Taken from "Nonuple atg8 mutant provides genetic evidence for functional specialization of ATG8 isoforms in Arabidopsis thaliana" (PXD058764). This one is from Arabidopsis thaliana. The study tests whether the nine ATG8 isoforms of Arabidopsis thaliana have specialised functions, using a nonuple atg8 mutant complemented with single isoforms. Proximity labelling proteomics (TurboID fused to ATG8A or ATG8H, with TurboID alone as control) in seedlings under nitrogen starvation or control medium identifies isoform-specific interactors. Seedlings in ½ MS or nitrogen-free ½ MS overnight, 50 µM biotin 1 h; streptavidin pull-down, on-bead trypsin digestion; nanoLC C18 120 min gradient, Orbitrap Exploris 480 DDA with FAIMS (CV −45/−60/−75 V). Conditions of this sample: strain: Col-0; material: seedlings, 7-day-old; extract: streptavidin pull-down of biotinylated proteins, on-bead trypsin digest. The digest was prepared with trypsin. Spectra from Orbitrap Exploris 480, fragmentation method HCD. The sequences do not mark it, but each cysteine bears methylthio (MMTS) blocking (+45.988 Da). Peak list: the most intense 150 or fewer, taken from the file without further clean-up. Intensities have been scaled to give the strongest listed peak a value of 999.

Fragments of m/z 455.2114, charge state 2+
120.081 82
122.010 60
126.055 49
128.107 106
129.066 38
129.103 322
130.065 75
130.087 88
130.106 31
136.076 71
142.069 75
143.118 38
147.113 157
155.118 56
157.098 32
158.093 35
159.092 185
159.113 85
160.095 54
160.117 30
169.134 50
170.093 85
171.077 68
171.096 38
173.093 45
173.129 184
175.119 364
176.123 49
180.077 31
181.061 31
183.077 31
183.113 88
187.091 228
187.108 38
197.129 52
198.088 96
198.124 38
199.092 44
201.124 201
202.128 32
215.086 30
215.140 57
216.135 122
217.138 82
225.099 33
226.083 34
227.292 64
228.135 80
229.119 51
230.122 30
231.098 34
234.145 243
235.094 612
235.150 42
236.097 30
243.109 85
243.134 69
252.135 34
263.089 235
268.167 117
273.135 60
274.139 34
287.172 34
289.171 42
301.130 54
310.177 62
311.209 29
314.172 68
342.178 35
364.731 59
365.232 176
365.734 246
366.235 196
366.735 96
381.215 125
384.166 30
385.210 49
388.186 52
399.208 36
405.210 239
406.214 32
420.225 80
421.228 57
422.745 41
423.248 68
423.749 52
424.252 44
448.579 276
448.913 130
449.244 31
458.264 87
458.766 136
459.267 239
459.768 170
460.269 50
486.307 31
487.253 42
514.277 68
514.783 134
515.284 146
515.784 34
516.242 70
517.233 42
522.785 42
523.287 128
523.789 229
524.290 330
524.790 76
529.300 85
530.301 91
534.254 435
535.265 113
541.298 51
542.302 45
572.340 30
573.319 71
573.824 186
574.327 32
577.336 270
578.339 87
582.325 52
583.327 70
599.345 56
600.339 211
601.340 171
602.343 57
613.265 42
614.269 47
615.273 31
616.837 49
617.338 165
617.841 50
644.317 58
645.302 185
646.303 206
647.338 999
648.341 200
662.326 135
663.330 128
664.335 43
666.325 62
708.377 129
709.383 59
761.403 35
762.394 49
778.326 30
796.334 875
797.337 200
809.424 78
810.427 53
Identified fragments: 647.338 (y(5)) | 796.334 (y(6)) | 235.094 (a(2)) | 534.254 (y(4)) | 175.119 (y(1)) | 405.210 (y(3)) | 263.089 (b(2)) | 648.341 (y(5) isotope) | 797.337 (y(6) isotope) | 516.242 (y(4)-18) | 388.186 (y(3)-17) | 176.123 (y(1) isotope) | 158.093 (y(1)-17) | 406.214 (y(3) isotope) | 778.326 (y(6)-18) | 236.097 (a(2) isotope)
Best match: LCLETER (confidence 98%)
Precursor error: -1.5 ppm
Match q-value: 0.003
Order not fixed by the main ion series: T5-E6